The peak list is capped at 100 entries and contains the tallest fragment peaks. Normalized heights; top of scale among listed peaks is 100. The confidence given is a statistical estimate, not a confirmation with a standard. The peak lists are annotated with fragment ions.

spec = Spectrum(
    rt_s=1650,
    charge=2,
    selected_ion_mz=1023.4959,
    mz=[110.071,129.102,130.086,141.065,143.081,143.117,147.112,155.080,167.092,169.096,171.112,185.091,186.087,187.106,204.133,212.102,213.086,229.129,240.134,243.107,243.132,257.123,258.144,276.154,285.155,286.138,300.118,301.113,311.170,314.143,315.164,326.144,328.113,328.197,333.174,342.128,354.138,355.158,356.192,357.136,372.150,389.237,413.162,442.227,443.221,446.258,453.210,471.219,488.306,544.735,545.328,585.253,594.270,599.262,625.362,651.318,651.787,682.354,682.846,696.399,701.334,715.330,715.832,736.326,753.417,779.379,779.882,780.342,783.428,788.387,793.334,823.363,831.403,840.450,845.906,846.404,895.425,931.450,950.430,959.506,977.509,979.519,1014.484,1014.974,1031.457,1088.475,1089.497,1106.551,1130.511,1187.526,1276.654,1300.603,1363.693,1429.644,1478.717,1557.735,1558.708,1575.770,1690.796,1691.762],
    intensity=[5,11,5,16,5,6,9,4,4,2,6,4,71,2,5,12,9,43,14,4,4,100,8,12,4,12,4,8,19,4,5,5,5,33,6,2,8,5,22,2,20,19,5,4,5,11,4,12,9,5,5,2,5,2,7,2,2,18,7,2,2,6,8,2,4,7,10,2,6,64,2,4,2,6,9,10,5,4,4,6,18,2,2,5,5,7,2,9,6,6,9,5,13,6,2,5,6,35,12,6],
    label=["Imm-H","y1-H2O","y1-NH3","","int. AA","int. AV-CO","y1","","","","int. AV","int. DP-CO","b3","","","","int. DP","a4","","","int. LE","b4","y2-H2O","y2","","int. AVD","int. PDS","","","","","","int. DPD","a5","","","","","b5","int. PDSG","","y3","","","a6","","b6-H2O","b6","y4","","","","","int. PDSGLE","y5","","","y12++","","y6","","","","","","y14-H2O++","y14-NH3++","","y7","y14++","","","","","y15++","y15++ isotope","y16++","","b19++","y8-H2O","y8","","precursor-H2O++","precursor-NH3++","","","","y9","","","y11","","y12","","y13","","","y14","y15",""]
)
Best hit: GGAAVDPDSGLEH(cam)SAHVLEK (more likely than not, 70%)

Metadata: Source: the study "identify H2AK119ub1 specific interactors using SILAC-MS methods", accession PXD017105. Material from Homo sapiens was analysed. Sample details: strain: HEK293T; material: nuclear extract pull-down; extract: mononucleosome pull-down, in-gel digest; bait: H2AK119ub1 mononucleosome and unmodified H2A mononucleosome mixed. Enzyme: trypsin. Fragmentation was carried out by HCD, with Q Exactive as the instrument.